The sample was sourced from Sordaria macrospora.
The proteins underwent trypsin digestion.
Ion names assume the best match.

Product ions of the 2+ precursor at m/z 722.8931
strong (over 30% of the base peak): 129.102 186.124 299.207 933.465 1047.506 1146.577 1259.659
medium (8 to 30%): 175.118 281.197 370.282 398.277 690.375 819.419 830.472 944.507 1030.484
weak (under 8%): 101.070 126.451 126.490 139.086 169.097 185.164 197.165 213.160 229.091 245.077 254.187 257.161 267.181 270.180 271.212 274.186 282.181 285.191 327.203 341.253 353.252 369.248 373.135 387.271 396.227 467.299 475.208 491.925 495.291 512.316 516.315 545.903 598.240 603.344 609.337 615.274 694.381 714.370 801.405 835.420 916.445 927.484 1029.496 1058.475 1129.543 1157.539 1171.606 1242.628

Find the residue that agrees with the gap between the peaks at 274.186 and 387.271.
The two peaks differ by 113.085; this matches leucine or isoleucine (L/I), residue mass 113.084.

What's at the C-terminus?
Arginine, R.

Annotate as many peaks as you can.
1047.51 y9, 1146.58 y10, 186.12 b2, 933.47 y8, 1259.66 y11, 299.21 b3, 690.38 y6, 281.20 b3-H2O, 819.42 y7, 398.28 b4, 1030.48 y9-NH3, 175.12 y1, 370.28 a4, 185.16 int. IV-CO, 1129.54 y10-NH3, 603.34 y5, 213.16 int. IV, 714.37 p-NH3++, 387.27 y3, 271.21 a3, 274.19 y2, 169.10 b2-NH3, 282.18 b3-NH3, 1242.63 y11-NH3, 801.41 y7-H2O, 1029.50 y9-H2O, 916.45 y8-NH3, 516.32 y4, 257.16 y2-NH3, 1171.61 b11, 609.34 b6-NH3, 495.29 b5-NH3, 512.32 b5, 341.25 int. KIV, 694.38 y12++, 327.20 int. IVN, 229.09 int. NN

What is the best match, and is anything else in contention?
GKIVNNESSEIVR
Match probability: 99%
Other candidates: none in contention

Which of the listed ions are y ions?
y1, y2, y3, y4, y5, y6, y7, y8, y9, y10, y11 and y12.

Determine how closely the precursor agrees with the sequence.
Expected m/z 722.8914; deviation +2.4 ppm.

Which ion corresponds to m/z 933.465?
m/z 933.465 is assigned as y8, that is, the last 8 residues (NESSEIVR), charge 1+.